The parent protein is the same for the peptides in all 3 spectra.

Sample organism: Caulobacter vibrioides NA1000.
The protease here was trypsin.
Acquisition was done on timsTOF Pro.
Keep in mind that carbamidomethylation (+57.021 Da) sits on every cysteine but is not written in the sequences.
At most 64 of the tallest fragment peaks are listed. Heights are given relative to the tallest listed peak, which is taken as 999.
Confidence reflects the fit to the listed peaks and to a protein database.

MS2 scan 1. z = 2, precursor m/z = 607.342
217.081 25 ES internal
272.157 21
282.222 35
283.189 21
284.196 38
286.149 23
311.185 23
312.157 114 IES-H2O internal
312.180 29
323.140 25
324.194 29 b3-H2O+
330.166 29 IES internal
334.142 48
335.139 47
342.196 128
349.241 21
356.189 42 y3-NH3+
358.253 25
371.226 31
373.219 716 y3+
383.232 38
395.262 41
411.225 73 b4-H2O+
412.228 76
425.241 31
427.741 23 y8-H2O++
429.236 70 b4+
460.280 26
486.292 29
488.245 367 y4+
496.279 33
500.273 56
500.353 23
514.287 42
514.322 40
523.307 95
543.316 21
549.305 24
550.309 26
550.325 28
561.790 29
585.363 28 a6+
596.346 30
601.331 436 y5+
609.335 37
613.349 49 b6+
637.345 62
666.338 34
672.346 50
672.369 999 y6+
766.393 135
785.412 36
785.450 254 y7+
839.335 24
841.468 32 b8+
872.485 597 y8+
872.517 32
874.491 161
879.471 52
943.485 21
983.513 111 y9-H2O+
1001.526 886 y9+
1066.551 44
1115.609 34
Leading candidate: VIESLALDPTR (confidence 99%)

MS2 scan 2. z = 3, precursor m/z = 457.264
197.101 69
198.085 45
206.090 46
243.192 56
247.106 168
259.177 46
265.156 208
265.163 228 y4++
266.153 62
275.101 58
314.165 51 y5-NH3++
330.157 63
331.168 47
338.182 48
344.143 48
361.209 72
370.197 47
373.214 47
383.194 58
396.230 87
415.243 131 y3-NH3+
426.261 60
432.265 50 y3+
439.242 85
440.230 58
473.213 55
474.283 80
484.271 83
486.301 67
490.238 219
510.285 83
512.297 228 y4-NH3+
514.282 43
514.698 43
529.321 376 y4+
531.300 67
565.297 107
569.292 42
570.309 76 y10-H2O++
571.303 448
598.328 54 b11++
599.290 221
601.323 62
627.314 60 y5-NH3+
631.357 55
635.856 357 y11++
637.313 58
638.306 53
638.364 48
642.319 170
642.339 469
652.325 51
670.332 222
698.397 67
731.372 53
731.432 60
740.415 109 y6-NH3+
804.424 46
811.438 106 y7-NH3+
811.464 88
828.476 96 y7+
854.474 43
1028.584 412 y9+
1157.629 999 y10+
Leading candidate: VIESLALDPTRR (confidence 99%)

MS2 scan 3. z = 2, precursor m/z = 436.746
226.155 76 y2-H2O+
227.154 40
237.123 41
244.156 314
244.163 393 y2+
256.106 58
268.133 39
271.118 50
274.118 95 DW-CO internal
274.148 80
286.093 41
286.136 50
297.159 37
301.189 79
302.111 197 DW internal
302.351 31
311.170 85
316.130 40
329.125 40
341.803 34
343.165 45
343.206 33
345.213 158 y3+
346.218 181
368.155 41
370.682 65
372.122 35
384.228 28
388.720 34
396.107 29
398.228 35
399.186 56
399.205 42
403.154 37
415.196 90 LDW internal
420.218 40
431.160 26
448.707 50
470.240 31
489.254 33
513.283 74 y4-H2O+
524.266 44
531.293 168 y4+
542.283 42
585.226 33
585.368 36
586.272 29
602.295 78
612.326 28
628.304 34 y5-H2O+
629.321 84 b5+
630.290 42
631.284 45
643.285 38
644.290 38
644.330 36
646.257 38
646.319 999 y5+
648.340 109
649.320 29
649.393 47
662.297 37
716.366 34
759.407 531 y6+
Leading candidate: LLDWTPK (confidence 99%)

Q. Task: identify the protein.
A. Uncharacterized protein CC_0952 (CC_0952, Q45979).

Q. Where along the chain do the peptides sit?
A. VIESLALDPTR (49-59), VIESLALDPTRR (49-60), LLDWTPK (80-86).

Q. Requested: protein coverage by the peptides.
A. 19 of 106 amino acid residues (18%).